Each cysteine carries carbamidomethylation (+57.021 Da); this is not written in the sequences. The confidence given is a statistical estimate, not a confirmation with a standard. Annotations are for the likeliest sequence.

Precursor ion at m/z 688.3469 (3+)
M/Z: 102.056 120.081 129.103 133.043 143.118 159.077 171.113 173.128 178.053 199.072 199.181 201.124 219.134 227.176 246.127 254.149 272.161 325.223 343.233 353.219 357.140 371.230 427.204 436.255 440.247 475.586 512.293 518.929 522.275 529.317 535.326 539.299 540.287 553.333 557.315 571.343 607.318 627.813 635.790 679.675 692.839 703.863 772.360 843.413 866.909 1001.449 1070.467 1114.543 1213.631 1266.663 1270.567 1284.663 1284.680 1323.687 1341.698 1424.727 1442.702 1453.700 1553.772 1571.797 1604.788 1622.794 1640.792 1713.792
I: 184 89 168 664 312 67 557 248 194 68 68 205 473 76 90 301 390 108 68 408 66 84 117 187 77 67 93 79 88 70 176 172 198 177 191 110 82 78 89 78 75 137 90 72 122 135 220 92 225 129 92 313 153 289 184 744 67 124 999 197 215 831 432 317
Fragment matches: 219.134 y2 | 171.113 b2 | 272.161 b3 | 371.230 b4 | 571.343 b6 | 1213.631 b12 | 607.318 b12(2+) | 1284.680 b13 | 1341.698 b14 | 1571.797 b16 | 201.124 y2-H2O | 254.149 b3-H2O | 353.219 b4-H2O | 440.247 b5-H2O | 553.333 b6-H2O | 1266.663 b13-H2O | 1323.687 b14-H2O | 1424.727 b15-H2O | 1553.772 b16-H2O | 1713.792 b17-H2O | 143.118 a2 | 343.233 a4 | 159.077 int GT | 199.181 int LI-CO | 227.176 int LI | 102.056 immonium E | 133.043 immonium C(cam)
Possible sequences: {"VATVSLPRSCAAAGTECLIS": "strong, 90%"}
Mods: only the fixed ones
Chemical formula: C85H147N25O30S2
Calculated mass: 2062.0187 Da
Error: +0.1 ppm
Cleavages seen: 9 of 19
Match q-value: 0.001
Taxon: Sus scrofa
Neutral mass: 2062.019 Da
Peptide ends: one end was not made by the enzyme
Stretches of unproven order: V1-A2, S5-L6, P7-A12, T15-E16, C17-L18, I19-S20

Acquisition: This one is from Escherichia coli. The study asks which proteins localize E. coli mRNAs to the cell poles. Polar transcripts tagged with MS2 binding sites, or an untagged binding-site control, were expressed in a minicell-producing strain. Proteins bound to MS2-GFP were pulled down from purified minicells with anti-GFP and identified by LC-MS/MS. Sample details: strain: chi1488 (minicell-producing); material: minicells (cell poles); extract: anti-GFP pull-down of MS2-GFP-bound RNA, on-bead tryptic digest. Proteolytic enzyme: trypsin. Instrument of acquisition: Q Exactive Plus. Peaks come from MaxQuant's processed lists, in which most multiply charged fragments are given as 1+.